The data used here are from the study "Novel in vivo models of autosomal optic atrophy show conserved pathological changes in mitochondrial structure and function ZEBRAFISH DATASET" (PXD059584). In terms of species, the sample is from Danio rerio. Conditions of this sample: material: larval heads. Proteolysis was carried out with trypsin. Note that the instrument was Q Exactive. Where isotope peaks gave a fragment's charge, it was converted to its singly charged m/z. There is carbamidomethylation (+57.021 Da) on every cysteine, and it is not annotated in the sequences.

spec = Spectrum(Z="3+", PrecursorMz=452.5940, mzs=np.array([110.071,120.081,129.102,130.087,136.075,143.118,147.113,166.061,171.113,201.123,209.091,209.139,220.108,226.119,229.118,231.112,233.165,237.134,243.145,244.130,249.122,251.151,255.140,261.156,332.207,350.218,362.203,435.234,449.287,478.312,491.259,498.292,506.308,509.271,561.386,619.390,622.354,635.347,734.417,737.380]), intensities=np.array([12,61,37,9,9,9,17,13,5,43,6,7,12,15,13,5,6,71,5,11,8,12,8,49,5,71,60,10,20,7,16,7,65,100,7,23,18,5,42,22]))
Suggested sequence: VHLVGIDIFTNK (0.99)
Mods: none
Molecular formula: C63H102N16O17
Precursor mass error: -0.5 ppm
Intensity explained: 90%
Measured neutral mass: 1354.760 Da
Peak identities: 110.071 immonium H, 120.081 immonium F, 129.102 y1-H2O, 130.087 y1-NH3, 143.118 int(GI-CO), 147.113 y1, 171.113 int(GI), 201.123 int(ID-CO), 209.139 a2, 229.118 int(ID), 231.112 int(FT-H2O), 237.134 b2, 243.145 y2-H2O, 244.130 y2-NH3, 249.122 int(FT), 251.151 int(HL), 255.140 y4(2+), 261.156 y2, 332.207 b3-H2O, 350.218 b3, 362.203 y3, 449.287 b4, 478.312 a5, 491.259 y4-H2O, 506.308 b5, 509.271 y4, 619.390 b6, 622.354 y5, 734.417 b7, 737.380 y6